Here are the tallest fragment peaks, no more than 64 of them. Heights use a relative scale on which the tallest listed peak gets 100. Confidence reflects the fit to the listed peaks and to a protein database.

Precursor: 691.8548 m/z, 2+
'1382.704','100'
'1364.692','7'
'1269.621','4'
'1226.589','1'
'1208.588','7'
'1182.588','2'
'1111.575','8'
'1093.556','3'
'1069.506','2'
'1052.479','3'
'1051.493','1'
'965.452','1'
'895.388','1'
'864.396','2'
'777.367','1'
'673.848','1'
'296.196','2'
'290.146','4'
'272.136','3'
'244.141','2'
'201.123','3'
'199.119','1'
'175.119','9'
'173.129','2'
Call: ISISTSGGSFRN(deam)R - probable, 90%
Modified residues: deamidation on N12; Precursor error: +0.0 ppm; Explained intensity: 88%; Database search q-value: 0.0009; Taxon: Homo sapiens; Neutral mass: 1381.695 Da; Residues whose order the peaks leave open: S4-R11
Fragment assignments:
'1382.704','100' (precursor)
'1364.692','7' (?)
'1269.621','4' (y12)
'1226.589','1' (?)
'1208.588','7' (b12)
'1182.588','2' (y11)
'1111.575','8' (?)
'1093.556','3' (b11)
'1069.506','2' (y10)
'1052.479','3' (y10-NH3)
'1051.493','1' (y10-H2O)
'965.452','1' (y9-NH3)
'895.388','1' (?)
'864.396','2' (y8-NH3)
'777.367','1' (y7-NH3)
'673.848','1' (?)
'296.196','2' (b3-H2O)
'290.146','4' (y2)
'272.136','3' (y2-H2O)
'244.141','2' (?)
'201.123','3' (b2)
'199.119','1' (?)
'175.119','9' (y1)
'173.129','2' (a2)

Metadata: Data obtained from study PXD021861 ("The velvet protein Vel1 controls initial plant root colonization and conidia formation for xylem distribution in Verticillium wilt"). Organism(s): Verticillium dahliae JR2. Conditions of this sample: strain: JR2; material: mycelium; medium: potato dextrose medium; time: 72 h growth; extract: GFP-Trap affinity pull-down. The digest was prepared with trypsin. The peptides were measured on Q Exactive HF. Processing: isotope clusters collapsed and converted to charge 1; other peaks left as measured.